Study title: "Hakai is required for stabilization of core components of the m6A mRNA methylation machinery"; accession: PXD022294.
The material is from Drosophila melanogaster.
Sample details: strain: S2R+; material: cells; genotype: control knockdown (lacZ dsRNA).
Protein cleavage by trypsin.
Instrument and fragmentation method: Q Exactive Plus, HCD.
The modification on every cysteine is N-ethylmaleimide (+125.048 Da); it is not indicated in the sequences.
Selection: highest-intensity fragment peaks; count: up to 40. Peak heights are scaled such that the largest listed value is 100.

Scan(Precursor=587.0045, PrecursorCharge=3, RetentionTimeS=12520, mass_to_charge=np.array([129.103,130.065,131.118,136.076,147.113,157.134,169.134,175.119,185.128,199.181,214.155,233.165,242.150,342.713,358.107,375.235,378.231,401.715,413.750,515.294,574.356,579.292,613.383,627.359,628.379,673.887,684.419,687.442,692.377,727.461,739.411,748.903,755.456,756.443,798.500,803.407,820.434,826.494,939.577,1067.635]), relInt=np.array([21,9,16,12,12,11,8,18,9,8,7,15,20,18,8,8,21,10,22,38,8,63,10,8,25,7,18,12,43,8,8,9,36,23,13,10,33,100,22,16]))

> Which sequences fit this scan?
RPFVIAAALQLGM[Oxidation]SLR (0.99)

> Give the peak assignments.
826.494 b8, 579.292 y5, 692.377 y6, 515.294 y5-64, 755.456 b7, 820.434 y7, 628.379 y6-64, 939.577 b9, 413.750 b8^2, 378.231 b7^2, 242.150 internal-LQ, 175.119 y1, 684.419 b6, 342.713 b6^2, 1067.635 b10, 798.500 a8, 157.134 internal-IA-28, 401.715 y7-18^2, 803.407 y7-17, 613.383 b5, 185.128 internal-IA, 375.235 y3, 727.461 a7, 214.155 internal-LQ-28

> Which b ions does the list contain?
b5, b6, b7, b8, b9 and b10.